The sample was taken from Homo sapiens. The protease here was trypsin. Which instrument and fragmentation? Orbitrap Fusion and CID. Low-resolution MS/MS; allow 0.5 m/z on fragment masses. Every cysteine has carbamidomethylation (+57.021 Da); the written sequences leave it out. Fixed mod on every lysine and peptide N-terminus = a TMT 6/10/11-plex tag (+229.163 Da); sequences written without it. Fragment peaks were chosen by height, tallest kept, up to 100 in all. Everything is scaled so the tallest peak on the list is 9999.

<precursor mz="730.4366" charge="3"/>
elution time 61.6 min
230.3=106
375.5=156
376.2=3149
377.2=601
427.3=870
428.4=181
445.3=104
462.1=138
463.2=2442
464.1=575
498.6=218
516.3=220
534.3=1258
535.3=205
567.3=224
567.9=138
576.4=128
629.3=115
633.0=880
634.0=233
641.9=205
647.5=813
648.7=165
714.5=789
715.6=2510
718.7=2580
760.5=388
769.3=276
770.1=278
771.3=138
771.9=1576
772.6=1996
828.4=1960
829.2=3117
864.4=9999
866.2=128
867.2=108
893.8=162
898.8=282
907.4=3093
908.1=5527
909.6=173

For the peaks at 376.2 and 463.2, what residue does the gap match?
Observed difference: 87.0. Matching residue: serine (S). Residue mass: 87.0.

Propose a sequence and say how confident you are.
LAQLNPESSLFIIASK
Reliability: firm

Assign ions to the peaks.
376.2,y1
463.2,y2
534.3,y3
647.5,y4
760.5,y5
769.3,b5
641.9,b10²⁺
715.6,b11²⁺
771.9,b12²⁺
828.4,b13²⁺
864.4,b14²⁺
516.3,y3-H2O
633.0,b10-H2O²⁺
907.4,b15²⁺ or y6
377.2,y1 M+1
464.1,y2 M+1
535.3,y3 M+1

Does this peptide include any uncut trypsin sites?
Zero.

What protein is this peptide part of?
Glucose-6-phosphate isomerase (GPI, P06744), residues 196 to 211.

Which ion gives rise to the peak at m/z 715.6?
The ion observed at m/z 715.6 is b11²⁺. It represents the first 11 residues (LAQLNPESSLF), charge 2+.

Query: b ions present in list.
b5, b10, b11, b12, b13 and b14.